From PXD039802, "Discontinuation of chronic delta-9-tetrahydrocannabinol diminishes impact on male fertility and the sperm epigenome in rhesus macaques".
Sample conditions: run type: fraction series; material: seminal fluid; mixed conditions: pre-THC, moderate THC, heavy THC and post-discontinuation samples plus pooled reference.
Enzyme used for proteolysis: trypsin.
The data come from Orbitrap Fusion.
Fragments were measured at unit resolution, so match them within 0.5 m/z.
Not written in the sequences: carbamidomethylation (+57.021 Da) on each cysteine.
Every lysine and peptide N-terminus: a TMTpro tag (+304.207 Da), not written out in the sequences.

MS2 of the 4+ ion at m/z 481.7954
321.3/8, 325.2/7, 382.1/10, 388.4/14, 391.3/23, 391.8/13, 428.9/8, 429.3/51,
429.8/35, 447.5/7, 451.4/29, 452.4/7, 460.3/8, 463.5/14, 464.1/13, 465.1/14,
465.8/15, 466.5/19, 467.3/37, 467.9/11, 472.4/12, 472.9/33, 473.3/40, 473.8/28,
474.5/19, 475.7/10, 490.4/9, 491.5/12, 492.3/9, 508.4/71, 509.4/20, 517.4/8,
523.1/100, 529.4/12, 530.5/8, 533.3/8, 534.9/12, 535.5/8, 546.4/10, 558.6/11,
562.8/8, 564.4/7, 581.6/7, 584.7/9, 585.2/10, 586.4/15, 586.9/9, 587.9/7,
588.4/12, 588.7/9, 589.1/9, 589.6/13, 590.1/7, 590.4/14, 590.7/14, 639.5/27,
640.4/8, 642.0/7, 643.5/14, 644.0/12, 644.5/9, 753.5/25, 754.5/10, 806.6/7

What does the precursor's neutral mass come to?
1923.152 Da, the result of (m/z minus 1.00728) times 4.

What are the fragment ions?
y1	451.4
y2	508.4
y3	639.5
y4	753.5
b2	529.4
b5++	586.4
b6++	643.5
b6+++	429.3
b7+++	473.3
y2-H2O	490.4
y1 13C	452.4
y2 13C	509.4
y3 13C	640.4
y4 13C	754.5

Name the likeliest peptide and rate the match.
SHKPLNMGK
Est. probability: 98%

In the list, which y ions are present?
y1, y2, y3 and y4.

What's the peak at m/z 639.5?
That peak, m/z 639.5, is y3: the last 3 residues (MGK), charge 1+.

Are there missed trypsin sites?
Zero.

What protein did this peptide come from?
Complement C4-B preproprotein (C4B, H9YW54), residues 615 to 623 (shared; other genes: 4).